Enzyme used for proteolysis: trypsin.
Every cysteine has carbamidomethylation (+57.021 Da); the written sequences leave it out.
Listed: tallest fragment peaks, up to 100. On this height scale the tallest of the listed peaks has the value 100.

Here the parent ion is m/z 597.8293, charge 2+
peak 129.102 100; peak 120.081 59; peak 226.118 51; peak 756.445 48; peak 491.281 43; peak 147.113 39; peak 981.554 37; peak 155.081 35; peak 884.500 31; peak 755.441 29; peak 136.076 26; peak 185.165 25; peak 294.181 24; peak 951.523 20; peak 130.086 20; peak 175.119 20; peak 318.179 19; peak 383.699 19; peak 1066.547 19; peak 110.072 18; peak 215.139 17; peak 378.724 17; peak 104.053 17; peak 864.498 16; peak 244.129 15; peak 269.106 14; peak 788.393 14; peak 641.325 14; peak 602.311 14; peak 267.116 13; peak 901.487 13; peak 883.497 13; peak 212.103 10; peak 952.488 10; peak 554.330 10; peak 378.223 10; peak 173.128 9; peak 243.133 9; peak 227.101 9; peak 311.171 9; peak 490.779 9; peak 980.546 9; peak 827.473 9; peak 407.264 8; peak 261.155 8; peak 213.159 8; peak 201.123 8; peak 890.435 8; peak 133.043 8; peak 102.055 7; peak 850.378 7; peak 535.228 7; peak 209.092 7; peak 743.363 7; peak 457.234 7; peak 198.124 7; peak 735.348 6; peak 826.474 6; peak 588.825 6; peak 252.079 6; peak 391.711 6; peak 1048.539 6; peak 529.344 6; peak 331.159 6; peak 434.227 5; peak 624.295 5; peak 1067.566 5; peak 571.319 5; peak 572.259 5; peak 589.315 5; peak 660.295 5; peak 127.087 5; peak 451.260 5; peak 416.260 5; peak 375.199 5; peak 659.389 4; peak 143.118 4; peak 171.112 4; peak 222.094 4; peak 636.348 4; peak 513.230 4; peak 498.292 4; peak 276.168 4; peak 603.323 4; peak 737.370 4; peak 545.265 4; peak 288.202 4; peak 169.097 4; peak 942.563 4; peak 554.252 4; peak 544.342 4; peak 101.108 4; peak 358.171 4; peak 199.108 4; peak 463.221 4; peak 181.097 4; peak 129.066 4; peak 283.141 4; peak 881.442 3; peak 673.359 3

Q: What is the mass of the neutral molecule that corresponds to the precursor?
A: Multiplying (m/z − 1.00728) by 2 gives a neutral mass of 1193.644 Da.

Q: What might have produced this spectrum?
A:
  KDSPNVFLFK, probability 0.99

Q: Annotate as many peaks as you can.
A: y1+ 147.113, y2+ 294.181, y3+ 407.264, y4+ 554.330, y7+ 864.498, y8+ 951.523, y9+ 1066.547, b2+ 244.129, b3+ 331.159, b6+ 641.325, b7+ 788.393, b8+ 901.487, b9+ 1048.539, y1-H2O+ 129.102, y1-NH3+ 130.086, y2-H2O+ 276.168, b2-H2O+ 226.118, b2-NH3+ 227.101, b6-NH3+ 624.295, a1+ 101.108, prec-H2O++ 588.825, prec-NH3++ 589.315, PNV internal 311.171, PNVFL internal 571.319, F immonium 120.081
Looks chimeric with: IVPGAPELLQR (2+), giving y1+ 175.119, b2+ 213.159, y3+ 416.260, y4+ 529.344, y6+ 755.441, y7+ 826.474, y8+ 883.497, y9+ 980.546